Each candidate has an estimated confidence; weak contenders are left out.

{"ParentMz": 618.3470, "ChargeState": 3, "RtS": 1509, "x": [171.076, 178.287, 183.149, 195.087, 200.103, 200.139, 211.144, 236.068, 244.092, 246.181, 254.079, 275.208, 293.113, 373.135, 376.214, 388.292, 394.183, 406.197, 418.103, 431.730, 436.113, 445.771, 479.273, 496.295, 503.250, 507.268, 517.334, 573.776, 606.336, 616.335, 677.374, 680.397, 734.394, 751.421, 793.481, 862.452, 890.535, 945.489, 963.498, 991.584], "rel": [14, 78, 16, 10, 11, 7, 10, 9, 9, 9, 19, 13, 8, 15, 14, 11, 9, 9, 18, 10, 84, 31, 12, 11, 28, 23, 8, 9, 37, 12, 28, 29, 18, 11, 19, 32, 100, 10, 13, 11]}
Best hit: AQGHIVAGQTPLYEIKK 0.99
Theoretical neutral mass: 1852.0207 Da | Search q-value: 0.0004 | Source protein: PTS system N-acetylglucosamine-specific EIICBA component (nagE, P09323) | Taxon: Escherichia coli
Fragment ions: 890.535 -> y7+, 606.336 -> b6+, 862.452 -> b9+, 445.771 -> y7++, 680.397 -> y5+, 677.374 -> b7+, 503.250 -> int(PLYE), 507.268 -> b5+, 793.481 -> y6+, 734.394 -> b8+, 183.149 -> int(PL-CO), 963.498 -> b10+, 275.208 -> y2+, 479.273 -> a5+, 616.335 -> int(PLYEI), 991.584 -> y8+, 200.103 -> b2+, 388.292 -> y3+, 496.295 -> y8++, 431.730 -> b9++, 945.489 -> b10-H2O+, 195.087 -> int(GH), 211.144 -> int(PL), 394.183 -> b4+, 406.197 -> int(LYE), 293.113 -> int(YE), 517.334 -> y4+

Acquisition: Sample source (organism): Escherichia coli. The study develops and validates false-discovery-rate estimation for protein-protein interactions identified by crosslinking mass spectrometry in E. coli. In this dataset, complexes affinity-purified from E. coli K12 strains with endogenously SPA-tagged RpoB, NusG or YacL were crosslinked with the photoactivatable crosslinker sulfo-SDA. Crosslinked peptides were separated by size exclusion and acquired per fraction in duplicate injections to map the binding site of YacL on RNA polymerase. Sample details: run type: fraction series; strain: K12; material: affinity pull-down eluate from cell lysate; genotype: SPA-tagged yacL; treatment: anti-FLAG pull-down, bait YacL; extract: sulfo-SDA crosslinked tryptic peptides, peptide size exclusion fraction; fraction: SEC fraction 09. The proteins were cleaved with trypsin. The peptides were measured on Orbitrap Fusion Lumos.